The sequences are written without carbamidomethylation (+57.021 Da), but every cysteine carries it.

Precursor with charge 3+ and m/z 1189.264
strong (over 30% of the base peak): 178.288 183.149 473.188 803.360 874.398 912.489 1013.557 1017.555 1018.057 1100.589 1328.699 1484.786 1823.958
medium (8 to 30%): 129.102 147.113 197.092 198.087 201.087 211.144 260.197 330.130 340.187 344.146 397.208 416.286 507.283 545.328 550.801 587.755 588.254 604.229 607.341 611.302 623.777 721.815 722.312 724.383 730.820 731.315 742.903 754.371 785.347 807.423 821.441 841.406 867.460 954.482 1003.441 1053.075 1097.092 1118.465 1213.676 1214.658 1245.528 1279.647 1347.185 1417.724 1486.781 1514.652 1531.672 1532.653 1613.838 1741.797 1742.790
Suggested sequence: no reliable match
Precursor neutral mass: 3564.770 Da

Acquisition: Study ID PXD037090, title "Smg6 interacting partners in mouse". Sample: Mus musculus. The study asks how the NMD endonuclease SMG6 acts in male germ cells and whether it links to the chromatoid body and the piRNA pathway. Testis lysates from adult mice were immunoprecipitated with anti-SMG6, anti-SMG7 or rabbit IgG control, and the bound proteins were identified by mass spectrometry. Recorded for this sample: material: chromatoid body from testis; genotype: Smg6 germ-cell conditional knockout (Ngn3-Cre); extract: DDX4 immunoprecipitation (chromatoid body isolation). The peptides result from digestion with trypsin. MS2 spectra: HCD, acquired on LTQ Orbitrap Elite.